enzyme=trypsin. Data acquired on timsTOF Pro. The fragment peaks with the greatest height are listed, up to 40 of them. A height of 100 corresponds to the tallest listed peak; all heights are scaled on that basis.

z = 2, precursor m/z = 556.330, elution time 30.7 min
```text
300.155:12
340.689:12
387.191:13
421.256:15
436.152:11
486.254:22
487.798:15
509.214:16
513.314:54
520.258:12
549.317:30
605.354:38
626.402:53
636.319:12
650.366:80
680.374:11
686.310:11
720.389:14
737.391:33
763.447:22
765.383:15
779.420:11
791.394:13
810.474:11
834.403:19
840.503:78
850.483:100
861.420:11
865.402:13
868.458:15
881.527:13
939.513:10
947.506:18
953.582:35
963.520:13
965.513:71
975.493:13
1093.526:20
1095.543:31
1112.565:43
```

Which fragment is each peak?
513.314 -> y4; 626.402 -> y5 +L; 840.503 -> y7 +DV; 953.582 -> y8 +L; 387.191 -> b4; 486.254 -> b5 +V; 300.155 -> internal ALD

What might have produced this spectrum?
SALDVLPLQR, 99%
Another precursor seems to contribute: FDSLTQVFR (2+, m/z 556.79): 421.256 -> y3; 549.317 -> y4; 650.366 -> y5; 763.447 -> y6; 791.394 -> b7; 850.483 -> y7; 965.513 -> y8